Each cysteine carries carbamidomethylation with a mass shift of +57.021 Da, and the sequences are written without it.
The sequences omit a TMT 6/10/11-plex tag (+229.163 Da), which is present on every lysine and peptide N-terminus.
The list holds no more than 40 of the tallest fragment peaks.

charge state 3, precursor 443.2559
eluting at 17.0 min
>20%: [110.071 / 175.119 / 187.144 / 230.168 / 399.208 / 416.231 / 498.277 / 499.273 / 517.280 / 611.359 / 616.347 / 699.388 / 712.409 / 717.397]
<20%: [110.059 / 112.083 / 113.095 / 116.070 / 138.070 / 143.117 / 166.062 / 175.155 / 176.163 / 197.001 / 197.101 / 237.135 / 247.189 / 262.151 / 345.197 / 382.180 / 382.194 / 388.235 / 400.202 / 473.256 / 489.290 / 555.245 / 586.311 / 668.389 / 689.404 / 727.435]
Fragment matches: 110.07 = imm(H) | 175.12 = y1 | 230.17 = intact tag | 237.14 = int. VH | 262.15 = y2 | 345.20 = b1 | 382.18 = y3-17 | 388.24 = a2 | 399.21 = y3 | 416.23 = b2 | 489.29 = a3 | 498.28 = y4 | 499.27 = b3-18 | 517.28 = b3 | 611.36 = y5 | 616.35 = b4 | 689.40 = a5 | 699.39 = b5-18 | 712.41 = y6 | 717.40 = b5
Suggested sequence: DATVTIVHSR - 99%
Modified residues: only the fixed ones
Calculated mass: 1326.7459 Da
Precursor error: +0.0 ppm
Intensity explained: 78%
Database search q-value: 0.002
From protein: 5,10-methylenetetrahydrofolate dehydrogenase (HaLaN_21977, A0A699ZQM8)
Protein positions: 105-114
Measured neutral mass: 1326.746 Da
Order not shown by the fragments: none

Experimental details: Experimental condition: organism: Haematococcus pluvialis; material: extracellular vesicles from culture medium; treatment: high light (350 µmol/m2/s) and sodium acetate (45 mM) stress; extract: exosome protein extraction kit, tryptic peptides; method: TMT labelling, HPLC fractionation, LC-MS/MS. Proteolysis was carried out with trypsin.